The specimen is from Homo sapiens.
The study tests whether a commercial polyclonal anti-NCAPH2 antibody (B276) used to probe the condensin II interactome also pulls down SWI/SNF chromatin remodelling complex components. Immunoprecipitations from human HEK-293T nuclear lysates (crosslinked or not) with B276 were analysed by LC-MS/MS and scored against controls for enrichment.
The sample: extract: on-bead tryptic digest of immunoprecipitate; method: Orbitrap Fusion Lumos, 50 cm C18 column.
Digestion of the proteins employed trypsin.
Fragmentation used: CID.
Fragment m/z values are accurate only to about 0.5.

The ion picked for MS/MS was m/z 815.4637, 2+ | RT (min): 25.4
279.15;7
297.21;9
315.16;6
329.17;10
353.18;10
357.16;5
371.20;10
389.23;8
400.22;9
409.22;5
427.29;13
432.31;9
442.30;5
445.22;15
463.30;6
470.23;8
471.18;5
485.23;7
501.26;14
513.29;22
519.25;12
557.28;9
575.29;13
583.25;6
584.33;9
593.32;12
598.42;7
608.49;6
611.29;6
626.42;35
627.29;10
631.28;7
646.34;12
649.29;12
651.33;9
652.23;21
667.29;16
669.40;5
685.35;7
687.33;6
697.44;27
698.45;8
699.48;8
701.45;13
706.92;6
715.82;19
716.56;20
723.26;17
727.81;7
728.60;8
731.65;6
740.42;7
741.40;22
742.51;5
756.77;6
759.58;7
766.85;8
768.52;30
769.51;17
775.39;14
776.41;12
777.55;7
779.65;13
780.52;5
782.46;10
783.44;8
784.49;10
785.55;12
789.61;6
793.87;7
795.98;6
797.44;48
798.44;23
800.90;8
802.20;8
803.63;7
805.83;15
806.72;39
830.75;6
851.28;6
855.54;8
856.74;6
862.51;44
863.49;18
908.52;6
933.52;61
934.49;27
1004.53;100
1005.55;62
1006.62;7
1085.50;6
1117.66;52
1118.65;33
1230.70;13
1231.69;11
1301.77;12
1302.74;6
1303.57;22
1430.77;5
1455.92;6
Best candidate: AKEALIAASETLKER (prob. 0.99)
Modified residues: none
Matched intensity: 53%
Cleavages seen: 12 of 14
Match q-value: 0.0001
Observed mass: 1628.913 Da
Stretches of unproven order: A1-K2, K13-E14
Annotated peaks: 432.31 is y3, 646.34 is y5, 775.39 is y6, 862.51 is y7, 933.52 is y8, 1004.53 is y9, 1117.66 is y10, 1230.70 is y11, 1301.77 is y12, 651.33 is y12++, 1430.77 is y13, 715.82 is y13++, 329.17 is b3, 400.22 is b4, 513.29 is b5, 626.42 is b6, 697.44 is b7, 768.52 is b8, 855.54 is b9, 1085.50 is b11, 1455.92 is b14, 608.49 is b6-H2O, 485.23 is a5, 598.42 is a6, 806.72 is precursor-H2O++, 627.29 is b6 isotope, 698.45 is b7 isotope, 769.51 is b8 isotope, 863.49 is y7 isotope, 934.49 is y8 isotope, 1005.55 is y9 isotope, 1118.65 is y10 isotope, 1231.69 is y11 isotope, 1302.74 is y12 isotope